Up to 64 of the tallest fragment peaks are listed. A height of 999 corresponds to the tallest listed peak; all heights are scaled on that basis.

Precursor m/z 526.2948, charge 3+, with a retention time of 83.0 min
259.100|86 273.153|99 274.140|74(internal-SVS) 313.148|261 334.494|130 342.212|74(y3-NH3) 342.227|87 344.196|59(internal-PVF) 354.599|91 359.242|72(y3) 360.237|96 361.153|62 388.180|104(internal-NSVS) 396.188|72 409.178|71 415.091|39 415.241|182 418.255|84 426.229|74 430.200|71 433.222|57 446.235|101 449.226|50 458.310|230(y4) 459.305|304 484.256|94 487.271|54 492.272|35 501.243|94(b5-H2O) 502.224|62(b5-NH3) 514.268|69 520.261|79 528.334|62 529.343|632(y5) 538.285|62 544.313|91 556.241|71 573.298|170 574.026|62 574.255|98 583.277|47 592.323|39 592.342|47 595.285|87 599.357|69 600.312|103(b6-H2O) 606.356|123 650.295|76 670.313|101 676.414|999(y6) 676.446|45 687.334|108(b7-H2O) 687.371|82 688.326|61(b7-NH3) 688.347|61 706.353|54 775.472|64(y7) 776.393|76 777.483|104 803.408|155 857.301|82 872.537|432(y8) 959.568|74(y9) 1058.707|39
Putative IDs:
1. FIGNSVSPVFAVIAR, toss-up
2. FLGNSVSPVFAVIAR, toss-up
These differ only by I and L, which have the same mass.
Precursor neutral mass: 1575.863 Da

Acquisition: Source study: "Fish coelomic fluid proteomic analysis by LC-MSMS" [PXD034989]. The peptides result from digestion with trypsin. Measured on timsTOF Pro.